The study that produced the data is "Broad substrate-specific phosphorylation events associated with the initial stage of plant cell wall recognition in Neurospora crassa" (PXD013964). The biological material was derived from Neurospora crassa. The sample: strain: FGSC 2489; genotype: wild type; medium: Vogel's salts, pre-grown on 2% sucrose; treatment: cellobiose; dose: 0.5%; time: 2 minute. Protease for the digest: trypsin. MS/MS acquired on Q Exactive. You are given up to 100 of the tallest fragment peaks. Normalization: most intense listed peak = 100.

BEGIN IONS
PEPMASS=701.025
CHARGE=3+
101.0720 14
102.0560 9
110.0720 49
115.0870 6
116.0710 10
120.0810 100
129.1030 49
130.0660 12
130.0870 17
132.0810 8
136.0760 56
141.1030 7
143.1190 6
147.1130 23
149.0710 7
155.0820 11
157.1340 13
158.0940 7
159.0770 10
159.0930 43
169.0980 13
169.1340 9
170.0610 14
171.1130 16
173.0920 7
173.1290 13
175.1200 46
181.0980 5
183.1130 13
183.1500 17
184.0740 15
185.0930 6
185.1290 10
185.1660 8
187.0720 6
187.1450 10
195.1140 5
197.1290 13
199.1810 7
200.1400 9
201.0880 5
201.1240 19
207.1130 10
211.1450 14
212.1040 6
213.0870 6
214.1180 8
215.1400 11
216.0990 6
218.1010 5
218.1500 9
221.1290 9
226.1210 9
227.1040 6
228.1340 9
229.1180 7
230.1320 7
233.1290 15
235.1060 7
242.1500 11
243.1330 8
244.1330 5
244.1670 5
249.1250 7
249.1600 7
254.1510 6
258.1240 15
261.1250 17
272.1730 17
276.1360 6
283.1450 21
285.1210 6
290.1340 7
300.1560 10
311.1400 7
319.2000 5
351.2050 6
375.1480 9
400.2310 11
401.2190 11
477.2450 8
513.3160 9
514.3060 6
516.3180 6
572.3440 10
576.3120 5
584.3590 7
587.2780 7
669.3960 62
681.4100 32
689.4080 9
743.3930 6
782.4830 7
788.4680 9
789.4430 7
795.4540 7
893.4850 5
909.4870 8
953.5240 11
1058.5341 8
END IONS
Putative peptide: WMGLVASTAFQNNPAIQPR
P(correct): 99%
Runners-up: none
Chemical formula: C94H145N27O26S
Matched intensity: 25%
Cleavages seen: 9 of 18
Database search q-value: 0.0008
Source protein: Ras-GAP domain-containing protein (NCU01642, Q7RWZ8)
Precursor neutral mass: 2100.053 Da
Identified fragments: 101.07 = immonium Q, 120.08 = immonium F, 158.09 = y1-17, 159.09 = immonium W, 175.12 = y1, 272.17 = y2, 290.13 = a2, 375.15 = b3, 400.23 = y3, 513.32 = y4, 576.31 = y16^3, 584.36 = y5, 681.41 = y6, 795.45 = y7, 909.49 = y8